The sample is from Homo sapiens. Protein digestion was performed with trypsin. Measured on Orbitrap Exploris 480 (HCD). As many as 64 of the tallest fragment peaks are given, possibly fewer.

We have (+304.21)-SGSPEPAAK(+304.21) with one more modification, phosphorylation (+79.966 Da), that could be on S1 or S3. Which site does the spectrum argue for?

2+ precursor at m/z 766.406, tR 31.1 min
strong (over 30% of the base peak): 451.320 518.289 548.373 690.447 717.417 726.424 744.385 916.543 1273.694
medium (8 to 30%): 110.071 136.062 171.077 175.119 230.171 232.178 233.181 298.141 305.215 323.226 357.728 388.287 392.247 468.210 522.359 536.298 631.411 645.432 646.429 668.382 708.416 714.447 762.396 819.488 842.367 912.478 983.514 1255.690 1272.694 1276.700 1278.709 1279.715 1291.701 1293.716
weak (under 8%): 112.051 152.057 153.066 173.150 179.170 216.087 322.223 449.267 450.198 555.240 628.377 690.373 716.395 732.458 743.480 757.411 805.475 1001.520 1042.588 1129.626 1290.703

Looking at b1 at 392.247 and b2 at 449.267, the match is with S3, not with S1. Assigned site S3: (+304.21)-SGS(+79.97)PEPAAK(+304.21).

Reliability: 0.99
Peak annotations: 690.447 y4; 717.417 precursor-98^2+; 518.289 b3-98; 451.320 y1; 916.543 y6; 744.385 b5-98; 305.215 whole tag; 522.359 y2; 392.247 b1; 912.478 b7-98; 298.141 int EPA; 983.514 b8-98; 842.367 b5; 819.488 y5; 1042.588 y8-98; 449.267 b2